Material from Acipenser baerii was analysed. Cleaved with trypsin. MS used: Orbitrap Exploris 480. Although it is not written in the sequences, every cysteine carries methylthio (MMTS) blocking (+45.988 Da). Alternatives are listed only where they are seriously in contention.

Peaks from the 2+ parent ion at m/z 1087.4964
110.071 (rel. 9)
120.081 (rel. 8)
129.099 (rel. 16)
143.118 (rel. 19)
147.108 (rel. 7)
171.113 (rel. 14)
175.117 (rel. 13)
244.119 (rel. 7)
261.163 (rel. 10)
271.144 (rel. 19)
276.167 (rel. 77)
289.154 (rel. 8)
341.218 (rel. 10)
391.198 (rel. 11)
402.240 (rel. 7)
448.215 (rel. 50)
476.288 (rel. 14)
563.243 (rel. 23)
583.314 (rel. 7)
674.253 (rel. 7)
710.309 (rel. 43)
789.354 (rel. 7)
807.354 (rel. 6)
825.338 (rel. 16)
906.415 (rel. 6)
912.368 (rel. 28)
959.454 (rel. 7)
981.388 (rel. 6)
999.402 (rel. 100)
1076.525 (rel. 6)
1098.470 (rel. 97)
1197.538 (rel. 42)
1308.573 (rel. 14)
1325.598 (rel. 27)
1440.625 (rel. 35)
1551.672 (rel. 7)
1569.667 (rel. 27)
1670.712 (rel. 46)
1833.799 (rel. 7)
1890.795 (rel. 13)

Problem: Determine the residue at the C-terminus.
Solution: That is arginine (R).

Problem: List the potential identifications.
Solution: GILGYTEDQVVSSDFN[Deamidated]GDTR
Probability correct: 0.99

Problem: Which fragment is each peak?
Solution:
120.081  immonium F
143.118  a2
171.113  b2
175.117  y1
276.167  y2
341.218  b4
391.198  y3
448.215  y4
563.243  y5
710.309  y6
825.338  y7
912.368  y8
959.454  b9-H2O
981.388  y9-H2O
999.402  y9
1076.525  b10
1098.470  y10
1197.538  y11
1308.573  y12-NH3
1325.598  y12
1440.625  y13
1569.667  y14
1670.712  y15
1890.795  y17

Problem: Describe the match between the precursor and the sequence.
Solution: Computed m/z 1087.4978, giving -1.3 ppm error.

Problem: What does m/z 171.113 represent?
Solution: The peak at m/z 171.113 is b2: the first 2 residues (GI), charge 1+.

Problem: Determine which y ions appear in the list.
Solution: y1, y2, y3, y4, y5, y6, y7, y8, y9, y10, y11, y12, y13, y14, y15 and y17.

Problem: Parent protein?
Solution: Glyceraldehyde-3-phosphate dehydrogenase (EOD39_11521, A0A444UNJ5, Acipenser ruthenus), residues 270 to 289; the same sequence is also encoded elsewhere (other genes: 2).